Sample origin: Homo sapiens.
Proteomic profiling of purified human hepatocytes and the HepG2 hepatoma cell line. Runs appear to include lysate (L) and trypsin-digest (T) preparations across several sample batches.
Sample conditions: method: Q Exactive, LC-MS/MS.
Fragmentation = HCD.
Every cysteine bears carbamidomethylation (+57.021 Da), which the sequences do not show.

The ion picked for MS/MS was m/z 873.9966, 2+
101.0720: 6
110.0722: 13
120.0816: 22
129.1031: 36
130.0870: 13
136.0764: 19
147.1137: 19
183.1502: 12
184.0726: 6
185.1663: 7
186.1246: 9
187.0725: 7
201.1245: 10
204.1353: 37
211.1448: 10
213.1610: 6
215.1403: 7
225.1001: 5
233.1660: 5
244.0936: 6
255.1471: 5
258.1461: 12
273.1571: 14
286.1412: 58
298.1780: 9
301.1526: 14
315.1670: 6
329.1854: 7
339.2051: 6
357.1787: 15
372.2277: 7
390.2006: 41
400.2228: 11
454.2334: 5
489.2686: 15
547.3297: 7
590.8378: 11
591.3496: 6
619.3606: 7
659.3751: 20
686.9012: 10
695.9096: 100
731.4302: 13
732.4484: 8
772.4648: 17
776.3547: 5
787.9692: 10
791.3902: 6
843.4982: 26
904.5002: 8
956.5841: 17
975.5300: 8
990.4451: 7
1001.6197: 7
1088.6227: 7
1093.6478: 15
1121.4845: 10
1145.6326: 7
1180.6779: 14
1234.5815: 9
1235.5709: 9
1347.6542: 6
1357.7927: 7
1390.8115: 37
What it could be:
1. GDLAPLSHLALGLVGEGK, probability 0.99
Molecular formula: C78H131N21O24 | Precursor mass error: +6.3 ppm | Matched intensity: 78% | Bonds covered: 15 of 17 | Measured neutral mass: 1745.979 Da | Residues whose order the peaks leave open: G1-D2, G15-E16
Ion assignments: y(1) +K = 147.1137, y(2) +G = 204.1353, y(4) +GE = 390.2006, y(5) +V = 489.2686, y(7) +GL = 659.3751, y(8) +L = 772.4648, y(9) +A = 843.4982, y(10) +L = 956.5841, y(11) +H = 1093.6478, y(11)^2 = 547.3297, y(12) +S = 1180.6779, y(12)^2 = 590.8378, y(14) +PL = 1390.8115, y(14)^2 = 695.9096, y(15)^2 +A = 731.4302, y(16)^2 +L = 787.9692, b(3) +GDL = 286.1412, b(4) +A = 357.1787, b(5) +P = 454.2334, b(9) = 904.5002, b(10) +A = 975.5300, b(11) +L = 1088.6227, b(12) +G = 1145.6326, b(14) +LV = 1357.7927, y(1)-18 = 129.1031, y(1)-17 = 130.0870, y(2)-18 = 186.1246, y(3)-18 = 315.1670, y(14)-18^2 = 686.9012, a(3) = 258.1461, a(4) = 329.1854, PL-28 internal = 183.1502, LV-28 internal = 185.1663, GE internal = 187.0725, LS internal = 201.1245, PL internal = 211.1448, LV internal = 213.1610, SH internal = 225.1001, GEG internal = 244.0936, PLS internal = 298.1780, PLSHLA internal = 619.3606, immonium H = 110.0722